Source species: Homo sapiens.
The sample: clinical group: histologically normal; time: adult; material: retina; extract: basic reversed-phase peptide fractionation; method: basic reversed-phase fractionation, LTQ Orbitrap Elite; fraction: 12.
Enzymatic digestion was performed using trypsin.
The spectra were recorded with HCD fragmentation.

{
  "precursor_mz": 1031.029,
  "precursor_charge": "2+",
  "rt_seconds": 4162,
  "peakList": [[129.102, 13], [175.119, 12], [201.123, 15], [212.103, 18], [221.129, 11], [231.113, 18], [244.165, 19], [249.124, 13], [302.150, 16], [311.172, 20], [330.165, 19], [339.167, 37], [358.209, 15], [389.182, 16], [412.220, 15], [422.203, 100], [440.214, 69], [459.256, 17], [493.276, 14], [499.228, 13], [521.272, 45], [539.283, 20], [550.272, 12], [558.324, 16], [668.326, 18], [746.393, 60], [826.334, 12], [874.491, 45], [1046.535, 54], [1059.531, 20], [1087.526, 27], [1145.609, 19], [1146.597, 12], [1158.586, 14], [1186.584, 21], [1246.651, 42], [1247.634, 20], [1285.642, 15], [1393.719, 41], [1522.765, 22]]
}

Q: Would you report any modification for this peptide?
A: Yep: cyclisation to pyroglutamate on the N-terminus.

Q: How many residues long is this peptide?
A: Residues: 19.

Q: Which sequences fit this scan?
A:
* [Gln->pyro-Glu]-QVGATVEFTVGDKPVNNFR: almost certain

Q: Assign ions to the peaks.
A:
- y1, 175.119
- TV internal, 201.123
- FT-CO internal, 221.129
- FT-H2O internal, 231.113
- FT internal, 249.124
- a4, 311.172
- TVE internal, 330.165
- b4, 339.167
- a5, 412.220
- b5-H2O, 422.203
- b5, 440.214
- b6-H2O, 521.272
- b6, 539.283
- y4, 550.272
- b7, 668.326
- y6, 746.393
- y7, 874.491
- y9, 1046.535
- y10, 1145.609
- y11, 1246.651
- y12, 1393.719
- y13, 1522.765

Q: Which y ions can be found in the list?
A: y1, y4, y6, y7, y9, y10, y11, y12 and y13.

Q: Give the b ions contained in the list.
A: b4, b5, b6 and b7.

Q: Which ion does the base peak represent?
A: mz=422.203; ion=b5-H2O; description=the first 5 residues (QVGAT), charge 1+ after loss of water